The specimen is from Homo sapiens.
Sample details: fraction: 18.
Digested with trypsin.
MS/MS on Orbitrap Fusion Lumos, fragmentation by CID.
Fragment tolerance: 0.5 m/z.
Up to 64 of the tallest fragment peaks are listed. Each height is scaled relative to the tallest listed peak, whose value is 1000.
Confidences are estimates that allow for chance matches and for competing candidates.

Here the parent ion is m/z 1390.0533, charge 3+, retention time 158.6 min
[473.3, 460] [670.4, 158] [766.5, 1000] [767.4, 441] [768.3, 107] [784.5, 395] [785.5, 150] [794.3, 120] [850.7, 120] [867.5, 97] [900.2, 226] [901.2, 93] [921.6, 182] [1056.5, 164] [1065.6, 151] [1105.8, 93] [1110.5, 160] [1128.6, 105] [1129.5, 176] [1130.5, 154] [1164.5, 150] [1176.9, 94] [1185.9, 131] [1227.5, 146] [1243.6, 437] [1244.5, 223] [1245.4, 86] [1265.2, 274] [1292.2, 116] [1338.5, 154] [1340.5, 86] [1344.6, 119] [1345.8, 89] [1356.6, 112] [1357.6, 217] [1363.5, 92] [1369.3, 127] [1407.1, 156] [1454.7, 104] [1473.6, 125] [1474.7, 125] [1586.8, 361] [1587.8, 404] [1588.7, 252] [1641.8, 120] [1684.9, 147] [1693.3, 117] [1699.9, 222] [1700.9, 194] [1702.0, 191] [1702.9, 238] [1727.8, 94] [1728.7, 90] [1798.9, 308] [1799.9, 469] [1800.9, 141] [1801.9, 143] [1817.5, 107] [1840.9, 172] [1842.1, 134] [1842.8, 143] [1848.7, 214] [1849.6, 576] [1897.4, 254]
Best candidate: [+229.1629]-TLILNPDNSFEILVDQSVVNSGNLLNDM[+15.9949]TPPVNPSR
Estimated confidence: highly likely
Could also be: none
Matched intensity: 50%
Organism: Homo sapiens
Peptide ends: one end was not made by the enzyme
Order not shown by the fragments: T1-L4, P6-N8, S9-F10, D15-V19, S21-L24, D27-M28, N33-R36
Marked peaks: y7 = 766.5; y4 = 473.3; y7 13C = 767.4; y11 = 1243.6; b5 = 784.5; b12 or y29^2+ = 1586.8; b31^2+ = 1798.9; y11 13C = 1244.5; b13 = 1699.9; b32^2+ = 1848.7; b13 13C = 1700.9; y17^2+ = 921.6; y10 = 1129.5; b8 = 1110.5; b4 = 670.4; y10 13C = 1130.5; b5 13C = 785.5; b19^2+ = 1164.5; y22^2+ = 1185.9; b11 = 1473.6; b11 13C = 1474.7; b10 = 1344.6; y12 = 1356.6; y8 = 867.5; y16 = 1727.8; b18-H2O^2+ = 1105.8; y16 13C = 1728.7; b10 13C = 1345.8